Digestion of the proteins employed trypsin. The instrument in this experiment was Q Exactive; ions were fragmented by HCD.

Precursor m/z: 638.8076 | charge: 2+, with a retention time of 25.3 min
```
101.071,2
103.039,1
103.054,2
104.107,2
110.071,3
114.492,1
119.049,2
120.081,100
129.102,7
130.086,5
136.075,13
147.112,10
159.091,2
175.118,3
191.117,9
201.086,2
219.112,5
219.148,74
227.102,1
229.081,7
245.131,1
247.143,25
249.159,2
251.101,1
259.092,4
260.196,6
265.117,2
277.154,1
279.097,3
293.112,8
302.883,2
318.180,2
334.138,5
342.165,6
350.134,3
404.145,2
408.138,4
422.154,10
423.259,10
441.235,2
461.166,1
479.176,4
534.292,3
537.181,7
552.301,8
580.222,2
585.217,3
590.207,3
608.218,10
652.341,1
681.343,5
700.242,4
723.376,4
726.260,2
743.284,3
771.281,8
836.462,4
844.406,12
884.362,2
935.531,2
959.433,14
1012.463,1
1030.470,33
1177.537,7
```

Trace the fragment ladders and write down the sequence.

The 2+ precursor ion, m/z 638.8076, has neutral mass 1275.601 Da.

We read the y series from the C-terminus, starting from water plus a proton (19.018):
y1 147.112: +128.094 = K
y2 260.196: +113.084 = L/I
y3 423.259: +163.063 = Y
y4 552.301: +129.042 = E
y5 681.343: +129.042 = E
y6 844.406: +163.063 = Y
y7 959.433: +115.027 = D
y8 1030.470: +71.037 = A
y9 1177.537: +147.067 = F
MH+ - last y ion: 99.07 = V

b series, N-terminal end first, starting from the mass of a proton (1.007):
b2 247.143: +246.136 = a gap consistent with F + V
b3 318.180: +71.037 = A

We match the spectrum to VFADYEEYIK, calculated mass 1275.602 Da. The masses do not tell L from I, so that choice is not read from the ladders.

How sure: 99%
Assigned peaks: 120.081: imm(F) | 129.102: y(1)-H2O | 130.086: y(1)-NH3 | 136.075: imm(Y) | 147.112: y(1) | 191.117: internal FA-CO | 219.112: internal FA | 219.148: a(2) | 247.143: b(2) | 249.159: internal YI-CO | 251.101: internal DY-CO | 259.092: internal EE | 260.196: y(2) | 265.117: internal YE-CO | 277.154: internal YI | 279.097: internal DY | 293.112: internal YE | 318.180: b(3) | 334.138: internal FAD | 350.134: internal ADY | 404.145: internal YEE-H2O | 408.138: internal DYE | 422.154: internal YEE | 423.259: y(3) | 479.176: internal ADYE | 534.292: y(4)-H2O | 537.181: internal DYEE | 552.301: y(4) | 585.217: internal YEEY | 681.343: y(5) | 844.406: y(6) | 959.433: y(7) | 1012.463: y(8)-H2O | 1030.470: y(8) | 1177.537: y(9)